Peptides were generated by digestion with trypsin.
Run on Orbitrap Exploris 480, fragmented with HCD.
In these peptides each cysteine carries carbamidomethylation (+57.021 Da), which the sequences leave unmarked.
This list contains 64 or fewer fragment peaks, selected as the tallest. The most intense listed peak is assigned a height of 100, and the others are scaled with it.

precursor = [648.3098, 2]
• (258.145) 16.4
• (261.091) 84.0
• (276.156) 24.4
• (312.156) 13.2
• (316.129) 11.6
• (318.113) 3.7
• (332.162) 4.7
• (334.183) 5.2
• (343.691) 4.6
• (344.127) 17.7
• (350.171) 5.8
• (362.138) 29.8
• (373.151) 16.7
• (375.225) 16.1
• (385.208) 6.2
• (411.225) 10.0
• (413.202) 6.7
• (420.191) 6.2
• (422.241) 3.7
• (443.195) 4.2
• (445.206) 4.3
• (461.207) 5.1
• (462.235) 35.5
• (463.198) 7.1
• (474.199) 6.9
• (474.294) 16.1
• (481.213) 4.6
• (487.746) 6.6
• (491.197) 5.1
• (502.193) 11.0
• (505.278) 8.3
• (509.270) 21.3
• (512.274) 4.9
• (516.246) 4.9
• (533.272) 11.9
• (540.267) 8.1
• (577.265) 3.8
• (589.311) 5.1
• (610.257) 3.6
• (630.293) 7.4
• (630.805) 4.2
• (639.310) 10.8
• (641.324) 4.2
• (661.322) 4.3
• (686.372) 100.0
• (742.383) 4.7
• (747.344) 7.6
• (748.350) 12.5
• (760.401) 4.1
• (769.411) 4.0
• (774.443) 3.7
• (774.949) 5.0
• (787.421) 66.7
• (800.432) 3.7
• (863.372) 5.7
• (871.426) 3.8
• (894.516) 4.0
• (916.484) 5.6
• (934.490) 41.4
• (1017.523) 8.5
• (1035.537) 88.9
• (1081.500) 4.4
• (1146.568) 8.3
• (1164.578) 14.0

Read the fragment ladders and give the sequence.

For precursor m/z 648.3098 and charge 2+: neutral mass 1294.605 Da.

The y ladder begins at 19.018 (water plus a proton) and is read from the C-terminus:
y2 276.156: +257.138 = tentatively E + K, or R + T, order unknown
y3 375.225: +99.069 = V
y4 474.294: +99.069 = V
y6 686.372: +212.078 = tentatively D + P, order unknown
y7 787.421: +101.049 = T
y8 934.490: +147.069 = F
y9 1035.537: +101.047 = T
y10 1164.578: +129.041 = E
Spacing between the final y ion and MH+: 131.03 = M

Take a proton (1.007) as the start and read the b series from the N-terminus:
b2 261.091: +260.084 = tentatively E + M, order unknown
b3 362.138: +101.047 = T
b5 610.257: +248.119 = tentatively F + T, order unknown

Combined: METFT[212.078]VV[257.138]. These steps give only the mass of each gap.

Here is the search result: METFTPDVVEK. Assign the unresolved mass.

The gap of 212.078 is PD, calculated 212.080.
The gap of 257.138 is EK, calculated 257.138.
Its calculated mass is 1294.612 Da, and the precursor gives 1294.605.

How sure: 99%
Fragment ions:
258.145 y2-H2O
261.091 b2
276.156 y2
312.156 internal-PDV
332.162 internal-TFT-H2O
343.691 y6 2+
344.127 b3-H2O
350.171 internal-TFT
362.138 b3
375.225 y3
385.208 y7-H2O 2+
411.225 internal-PDVV
413.202 internal-TPDV
461.207 internal-FTPD
474.294 y4
491.197 b4-H2O
509.270 y9-H2O 2+
540.267 internal-PDVVE
610.257 b5
639.310 prec-H2O 2+
686.372 y6
769.411 y7-H2O
787.421 y7
916.484 y8-H2O
934.490 y8
1017.523 y9-H2O
1035.537 y9
1146.568 y10-H2O
1164.578 y10